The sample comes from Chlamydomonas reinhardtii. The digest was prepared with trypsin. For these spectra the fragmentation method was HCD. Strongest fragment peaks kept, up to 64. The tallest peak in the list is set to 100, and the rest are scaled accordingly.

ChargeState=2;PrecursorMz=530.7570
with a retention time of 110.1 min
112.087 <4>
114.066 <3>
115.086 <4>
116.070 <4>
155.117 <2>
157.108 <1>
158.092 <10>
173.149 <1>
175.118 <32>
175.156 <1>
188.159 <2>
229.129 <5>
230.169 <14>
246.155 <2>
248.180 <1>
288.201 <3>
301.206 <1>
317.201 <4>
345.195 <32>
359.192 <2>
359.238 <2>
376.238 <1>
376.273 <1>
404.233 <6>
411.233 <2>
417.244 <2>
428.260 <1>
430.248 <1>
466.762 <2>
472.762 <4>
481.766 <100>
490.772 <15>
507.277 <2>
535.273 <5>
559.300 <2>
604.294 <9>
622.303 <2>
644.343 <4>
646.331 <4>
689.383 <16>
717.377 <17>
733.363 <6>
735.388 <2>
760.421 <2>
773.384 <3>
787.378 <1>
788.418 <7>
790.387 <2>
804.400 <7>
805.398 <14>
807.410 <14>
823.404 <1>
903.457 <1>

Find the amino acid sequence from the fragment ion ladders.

Since the precursor at m/z 530.7570 has charge 2+, its neutral mass is 1059.499 Da.

y fragments, read from the C-terminus, starting with one water and one proton (19.018):
y1 175.118: +156.100 = R
y2 246.155: +71.037 = A
y3 359.238: +113.083 = L/I
Spacing between the final y ion and MH+: 701.27 = residues left unassigned

Here is the b series, read from the N-terminus and starting from a proton (1.007):
b1 317.201: +316.194 = S with the terminal +229.16
b2 404.233: +87.032 = S
b3 535.273: +131.040 = M

b 535.273 plus y 359.238 differs from the neutral mass plus two protons by 167.00 = S(+79.97)

Peptide match (+229.16)-SSMS(+79.97)LAR; calc. mass 1059.499 Da. Note that the steps do not separate L from I.

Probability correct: 99%
Identified fragments: 112.087 imm(R-NH3) | 157.108 y1-H2O | 158.092 y1-NH3 | 175.118 y1 | 229.129 y2-NH3 | 230.169 tag ion | 246.155 y2 | 317.201 b1 | 359.238 y3 | 376.238 a2 | 404.233 b2 | 428.260 y4-H3PO4 | 481.766 parent-H3PO4²⁺ | 507.277 a3 | 535.273 b3 | 559.300 y5-H3PO4 | 604.294 b4-H3PO4 | 646.331 y6-H3PO4 | 717.377 b5-H3PO4 | 788.418 b6-H3PO4